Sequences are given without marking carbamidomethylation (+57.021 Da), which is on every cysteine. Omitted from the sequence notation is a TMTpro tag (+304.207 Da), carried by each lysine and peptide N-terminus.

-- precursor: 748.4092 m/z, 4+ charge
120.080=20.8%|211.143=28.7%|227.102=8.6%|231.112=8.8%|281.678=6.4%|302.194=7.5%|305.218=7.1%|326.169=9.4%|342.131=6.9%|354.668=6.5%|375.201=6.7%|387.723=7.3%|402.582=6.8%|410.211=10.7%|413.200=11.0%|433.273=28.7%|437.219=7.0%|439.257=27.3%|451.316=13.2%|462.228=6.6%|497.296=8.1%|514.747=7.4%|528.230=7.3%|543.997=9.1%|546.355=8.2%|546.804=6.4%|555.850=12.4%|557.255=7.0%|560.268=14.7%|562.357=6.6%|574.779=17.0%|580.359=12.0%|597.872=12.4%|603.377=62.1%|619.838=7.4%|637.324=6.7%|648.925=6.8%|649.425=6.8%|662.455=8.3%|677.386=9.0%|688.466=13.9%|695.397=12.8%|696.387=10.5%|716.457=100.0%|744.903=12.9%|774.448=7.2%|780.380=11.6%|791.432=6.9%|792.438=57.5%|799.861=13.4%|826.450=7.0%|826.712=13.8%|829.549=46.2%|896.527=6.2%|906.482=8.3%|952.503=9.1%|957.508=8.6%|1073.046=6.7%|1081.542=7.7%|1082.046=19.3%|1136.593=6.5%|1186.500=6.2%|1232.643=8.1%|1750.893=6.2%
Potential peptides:
1. QLGIIPLLDPEDVFTENPDEK: 99%
Molecular formula: C123[13C]14H218N26[15N]4O43 | Monoisotopic mass: 2989.6145 Da | Matched intensity: 62% | Organism: Homo sapiens | Measured neutral mass: 2989.608 Da | Order not shown by the fragments: P6-E16
What each peak is: 716.457 (b4), 603.377 (b3), 792.438 (y4), 829.549 (b5), 211.143 (internal IP), 433.273 (b1), 439.257 (internal PLLD), 120.080 (F immonium), 1082.046 (y16^2+ isotope), 560.268 (y7-NH3^2+), 688.466 (a4), 451.316 (y1), 695.397 (y3), 580.359 (y2), 326.169 (internal LDP), 677.386 (y3-H2O), 227.102 (internal PE), 906.482 (y5), 546.355 (b2), 1081.542 (y16^2+), 387.723 (y4-H2O^2+), 342.131 (internal DPE), 1073.046 (y16-NH3^2+), 562.357 (y2-H2O), 281.678 (y2-H2O^2+)

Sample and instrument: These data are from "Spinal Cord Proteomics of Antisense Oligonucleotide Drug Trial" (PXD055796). The origin of the sample is Homo sapiens. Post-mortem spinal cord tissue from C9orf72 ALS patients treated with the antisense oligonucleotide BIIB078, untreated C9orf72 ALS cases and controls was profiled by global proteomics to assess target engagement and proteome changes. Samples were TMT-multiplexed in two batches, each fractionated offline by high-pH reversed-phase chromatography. Experimental condition: run type: fraction series; material: spinal cord tissue; extract: high-pH reversed-phase peptide fraction; fraction: 87. Enzyme: trypsin. Acquired on Orbitrap Astral with HCD.